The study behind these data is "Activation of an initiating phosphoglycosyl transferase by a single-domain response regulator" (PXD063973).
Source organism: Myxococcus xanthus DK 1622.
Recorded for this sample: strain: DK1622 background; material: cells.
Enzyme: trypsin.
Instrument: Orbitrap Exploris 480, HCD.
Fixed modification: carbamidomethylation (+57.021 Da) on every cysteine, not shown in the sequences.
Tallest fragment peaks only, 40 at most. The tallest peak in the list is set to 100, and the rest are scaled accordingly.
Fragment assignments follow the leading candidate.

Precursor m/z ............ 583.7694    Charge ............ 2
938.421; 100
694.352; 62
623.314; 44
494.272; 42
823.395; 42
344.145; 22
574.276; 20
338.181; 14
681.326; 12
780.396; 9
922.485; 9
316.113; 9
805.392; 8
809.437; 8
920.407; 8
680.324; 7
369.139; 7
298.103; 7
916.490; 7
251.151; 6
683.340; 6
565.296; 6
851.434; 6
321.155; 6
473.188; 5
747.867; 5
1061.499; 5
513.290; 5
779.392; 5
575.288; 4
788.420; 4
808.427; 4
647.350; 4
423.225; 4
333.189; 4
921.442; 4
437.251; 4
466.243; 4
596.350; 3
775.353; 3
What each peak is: 298.103 [DEA-H2O internal], 316.113 [DEA internal], 321.155 [y2-NH3], 338.181 [y2], 344.145 [b3], 437.251 [y3], 473.188 [b4], 494.272 [y4], 623.314 [y5], 694.352 [y6], 823.395 [y7], 920.407 [y8-H2O], 938.421 [y8]
Peptide call: DLDEAEGVYR - confident, 99%
Modified residues: none; Formula: C49H75N13O20; Theoretical neutral mass: 1165.5251 Da; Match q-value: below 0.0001; Species: Myxococcus xanthus; Observed mass: 1165.524 Da; Order not fixed by the main ion series: D1-L2, Y9-R10
Probably co-isolated: QDAAVDAAFEK [z=2] - 423.225 [y3], 565.296 [y5], 680.324 [y6], 779.392 [y7]